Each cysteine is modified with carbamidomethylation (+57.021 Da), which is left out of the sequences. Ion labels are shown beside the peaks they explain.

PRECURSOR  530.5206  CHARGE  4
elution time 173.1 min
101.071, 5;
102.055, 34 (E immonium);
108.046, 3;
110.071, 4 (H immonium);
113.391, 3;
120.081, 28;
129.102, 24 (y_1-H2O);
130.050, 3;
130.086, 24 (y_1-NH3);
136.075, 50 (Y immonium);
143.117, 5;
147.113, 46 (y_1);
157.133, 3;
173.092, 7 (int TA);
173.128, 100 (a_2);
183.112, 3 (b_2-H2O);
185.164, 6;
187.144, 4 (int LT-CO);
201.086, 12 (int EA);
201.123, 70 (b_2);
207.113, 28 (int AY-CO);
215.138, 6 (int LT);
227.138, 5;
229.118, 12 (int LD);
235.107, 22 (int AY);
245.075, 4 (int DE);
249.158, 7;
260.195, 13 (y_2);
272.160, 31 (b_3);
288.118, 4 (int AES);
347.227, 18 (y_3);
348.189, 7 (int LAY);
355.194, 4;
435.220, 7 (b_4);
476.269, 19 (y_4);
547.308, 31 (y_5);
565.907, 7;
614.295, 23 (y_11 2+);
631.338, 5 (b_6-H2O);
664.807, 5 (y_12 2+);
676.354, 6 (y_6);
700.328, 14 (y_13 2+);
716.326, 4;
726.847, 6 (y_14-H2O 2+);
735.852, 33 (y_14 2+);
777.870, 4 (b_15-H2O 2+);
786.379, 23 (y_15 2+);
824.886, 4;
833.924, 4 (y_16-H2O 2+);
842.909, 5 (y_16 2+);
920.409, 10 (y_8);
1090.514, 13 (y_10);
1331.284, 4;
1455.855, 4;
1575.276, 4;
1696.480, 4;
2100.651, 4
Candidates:
- SLAYLTAATHGLDEEAESLK (confidence 0.99)
Mods: none
Calculated monoisotopic mass: 2118.0481 Da
Precursor error: +2.5 ppm
Explained intensity: 87%
From protein: Coatomer subunit alpha (COPA, P53621)
Residues: 756-775
Protein's organism: Homo sapiens
Precursor neutral mass: 2118.053 Da
Residues whose order the peaks leave open: S1-L2, G11-L12, D13-E14

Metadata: Sample from Homo sapiens. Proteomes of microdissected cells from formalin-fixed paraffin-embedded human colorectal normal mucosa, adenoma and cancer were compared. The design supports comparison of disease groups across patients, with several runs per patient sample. Sample conditions: material: colorectal tissue, microdissected cells (FFPE); clinical group: normal mucosa. The digestion used trypsin. Fragmentation by HCD.